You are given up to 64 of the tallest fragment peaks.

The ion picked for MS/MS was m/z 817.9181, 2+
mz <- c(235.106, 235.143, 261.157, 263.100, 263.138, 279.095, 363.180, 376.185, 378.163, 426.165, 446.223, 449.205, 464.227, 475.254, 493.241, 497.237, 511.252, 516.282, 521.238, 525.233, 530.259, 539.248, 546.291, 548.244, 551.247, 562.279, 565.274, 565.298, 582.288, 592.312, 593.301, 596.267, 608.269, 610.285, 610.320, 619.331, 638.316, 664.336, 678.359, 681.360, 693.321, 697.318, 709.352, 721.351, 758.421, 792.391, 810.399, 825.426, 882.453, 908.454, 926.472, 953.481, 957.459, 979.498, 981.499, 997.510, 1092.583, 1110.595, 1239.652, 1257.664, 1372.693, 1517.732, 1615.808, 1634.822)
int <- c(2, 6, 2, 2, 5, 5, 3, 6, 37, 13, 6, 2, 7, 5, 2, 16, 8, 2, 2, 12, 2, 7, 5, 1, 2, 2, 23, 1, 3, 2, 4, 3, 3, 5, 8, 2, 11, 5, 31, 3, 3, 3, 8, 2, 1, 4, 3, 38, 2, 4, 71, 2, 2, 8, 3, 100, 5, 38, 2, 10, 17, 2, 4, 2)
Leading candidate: VYDFLATFLTTGMR [confident, 99%]
Molecular formula: C76H115N17O21S; Calculated monoisotopic mass: 1633.8174 Da; Precursor mass error: +2.6 ppm; Observed mass: 1633.822 Da; Stretches of unproven order: V1-Y2, G12-R14
Assignments:
235.11	int. DF-CO
235.14	a2+
261.16	int. FL
263.10	int. DF
263.14	b2+
279.10	int. YD
363.18	y3+
376.19	int. DFL
378.16	b3+
426.17	int. YDF
464.23	y4+
497.24	a4+
525.23	b4+
539.25	int. YDFL
548.24	y5-NH3+
565.27	y5+
610.32	a5+
638.32	b5+
678.36	y6+
681.36	a6+
709.35	b6+
792.39	b7-H2O+
810.40	b7+
825.43	y7+
908.45	y8-H2O+
926.47	y8+
979.50	y9-H2O+
997.51	y9+
1092.58	y10-H2O+
1110.60	y10+
1239.65	y11-H2O+
1257.66	y11+
1372.69	y12+
1517.73	y13-H2O+
1634.82	prec+

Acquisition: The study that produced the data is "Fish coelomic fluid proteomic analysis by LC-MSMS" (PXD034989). The enzyme used for digestion was trypsin. Instrument | timsTOF Pro.